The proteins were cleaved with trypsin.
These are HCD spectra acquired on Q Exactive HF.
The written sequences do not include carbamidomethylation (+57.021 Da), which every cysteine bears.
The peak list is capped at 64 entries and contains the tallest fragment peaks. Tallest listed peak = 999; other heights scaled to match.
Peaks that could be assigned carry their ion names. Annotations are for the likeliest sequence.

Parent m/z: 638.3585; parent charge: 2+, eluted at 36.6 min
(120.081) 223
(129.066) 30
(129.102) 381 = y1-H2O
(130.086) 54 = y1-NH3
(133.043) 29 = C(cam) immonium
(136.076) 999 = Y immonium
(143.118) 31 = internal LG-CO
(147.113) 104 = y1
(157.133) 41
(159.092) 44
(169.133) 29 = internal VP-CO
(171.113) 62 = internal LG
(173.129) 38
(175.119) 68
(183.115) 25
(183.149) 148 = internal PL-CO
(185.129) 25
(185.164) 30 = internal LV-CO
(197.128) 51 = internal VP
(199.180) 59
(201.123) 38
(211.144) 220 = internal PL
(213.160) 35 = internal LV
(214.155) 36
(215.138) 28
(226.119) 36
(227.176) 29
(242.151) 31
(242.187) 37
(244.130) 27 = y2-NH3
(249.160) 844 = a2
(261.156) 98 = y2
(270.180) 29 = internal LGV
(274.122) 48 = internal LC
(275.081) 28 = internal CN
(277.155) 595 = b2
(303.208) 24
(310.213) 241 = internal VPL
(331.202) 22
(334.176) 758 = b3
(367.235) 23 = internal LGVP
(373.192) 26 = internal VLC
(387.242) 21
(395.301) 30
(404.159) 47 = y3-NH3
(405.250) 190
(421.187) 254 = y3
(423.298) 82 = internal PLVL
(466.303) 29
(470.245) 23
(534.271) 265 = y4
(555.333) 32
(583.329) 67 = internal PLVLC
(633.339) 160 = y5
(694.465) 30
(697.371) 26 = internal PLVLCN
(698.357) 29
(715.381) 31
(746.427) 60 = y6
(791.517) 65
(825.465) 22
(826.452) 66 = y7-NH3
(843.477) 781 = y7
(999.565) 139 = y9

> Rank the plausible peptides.
YLGVPLVLCNK (confidence 0.99)

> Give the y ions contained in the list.
y1, y2, y3, y4, y5, y6, y7 and y9.

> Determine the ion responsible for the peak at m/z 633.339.
Peak m/z 633.339 -> y5: the last 5 residues (VLCNK), charge 1+.

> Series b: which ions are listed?
b2 and b3.

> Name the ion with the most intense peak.
Identity of m/z 136.076: Y immonium - the immonium ion of tyrosine.